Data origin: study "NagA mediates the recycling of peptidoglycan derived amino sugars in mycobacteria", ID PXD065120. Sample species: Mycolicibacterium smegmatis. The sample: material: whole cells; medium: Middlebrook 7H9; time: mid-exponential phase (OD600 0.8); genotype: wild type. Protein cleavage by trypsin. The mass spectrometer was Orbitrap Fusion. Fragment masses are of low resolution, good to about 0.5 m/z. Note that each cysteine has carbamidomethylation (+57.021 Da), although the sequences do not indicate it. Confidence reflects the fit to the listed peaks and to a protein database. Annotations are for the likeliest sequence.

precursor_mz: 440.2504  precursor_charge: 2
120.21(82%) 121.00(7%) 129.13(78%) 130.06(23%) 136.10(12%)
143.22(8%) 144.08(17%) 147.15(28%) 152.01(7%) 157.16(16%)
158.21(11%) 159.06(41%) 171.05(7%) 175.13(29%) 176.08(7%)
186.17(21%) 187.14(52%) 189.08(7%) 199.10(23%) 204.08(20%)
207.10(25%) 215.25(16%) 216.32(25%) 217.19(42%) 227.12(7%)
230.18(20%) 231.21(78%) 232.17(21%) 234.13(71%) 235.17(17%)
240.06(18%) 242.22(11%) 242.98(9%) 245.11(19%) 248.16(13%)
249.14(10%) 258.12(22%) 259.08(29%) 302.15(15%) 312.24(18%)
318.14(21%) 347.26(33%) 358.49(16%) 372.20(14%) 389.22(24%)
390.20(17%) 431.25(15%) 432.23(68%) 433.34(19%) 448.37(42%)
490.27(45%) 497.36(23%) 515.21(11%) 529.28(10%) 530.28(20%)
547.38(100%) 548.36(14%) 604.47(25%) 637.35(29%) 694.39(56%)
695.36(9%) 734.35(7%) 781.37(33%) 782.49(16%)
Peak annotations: [(120.21, "imm. F"), (129.13, "y1-H2O"), (147.15, "y1"), (217.19, "y2-NH3"), (234.13, "y2"), (248.16, "a2"), (258.12, "b2-H2O"), (259.08, "b2-NH3"), (347.26, "y3"), (432.23, "b4"), (433.34, "b4 13C"), (448.37, "y4"), (515.21, "b5-H2O"), (547.38, "y5"), (548.36, "y5 13C"), (604.47, "y6"), (734.35, "y7-NH3")]
Likeliest peptide: QFGVTLSK (confidence 99%)
Modifications: none | Precursor mass error: +0.1 ppm | Bond coverage: 6 of 7 | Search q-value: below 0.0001 | From protein: Acyl-CoA dehydrogenase domain protein (MSMEG_6512, A0R6D7) | Organism: Mycolicibacterium smegmatis | Residues whose order the peaks leave open: Q1-F2